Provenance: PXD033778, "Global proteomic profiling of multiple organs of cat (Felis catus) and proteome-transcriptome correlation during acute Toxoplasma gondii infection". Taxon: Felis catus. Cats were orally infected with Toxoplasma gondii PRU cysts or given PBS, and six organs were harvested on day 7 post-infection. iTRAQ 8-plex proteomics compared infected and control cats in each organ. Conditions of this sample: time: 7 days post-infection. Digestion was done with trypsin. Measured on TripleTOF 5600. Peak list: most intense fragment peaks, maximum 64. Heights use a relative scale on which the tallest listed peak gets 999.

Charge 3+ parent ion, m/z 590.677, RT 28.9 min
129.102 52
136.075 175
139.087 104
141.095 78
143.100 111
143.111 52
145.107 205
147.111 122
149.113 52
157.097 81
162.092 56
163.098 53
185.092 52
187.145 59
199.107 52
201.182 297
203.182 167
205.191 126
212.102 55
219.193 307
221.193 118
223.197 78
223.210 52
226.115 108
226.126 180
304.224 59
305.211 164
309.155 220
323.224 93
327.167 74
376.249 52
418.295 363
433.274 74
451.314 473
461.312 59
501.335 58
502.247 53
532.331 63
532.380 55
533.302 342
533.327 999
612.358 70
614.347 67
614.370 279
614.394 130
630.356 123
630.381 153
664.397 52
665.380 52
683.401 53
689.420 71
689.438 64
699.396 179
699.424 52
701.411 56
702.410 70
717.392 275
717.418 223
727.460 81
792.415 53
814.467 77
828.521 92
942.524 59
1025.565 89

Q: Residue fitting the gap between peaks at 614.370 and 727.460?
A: Measured gap 113.090 versus residue mass 113.084: a match to leucine or isoleucine (L/I).

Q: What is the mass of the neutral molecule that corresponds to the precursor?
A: In daltons, 1769.009, from (m/z − 1.00728) × 3.

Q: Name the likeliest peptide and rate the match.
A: (+304.21)-LDPSPQTIYK(+304.21)
ID confidence: 99%

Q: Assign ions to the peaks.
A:
136.075  immonium Y
327.167  internal PQT
418.295  b1
451.314  y1
533.327  b2
612.358  b3-H2O
614.370  y2
630.381  b3
689.420  a4
699.396  b4-H2O
717.418  b4
727.460  y3
814.467  b5
828.521  y4
942.524  b6
1025.565  b7-H2O

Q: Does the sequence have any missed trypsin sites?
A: No missed cleavages.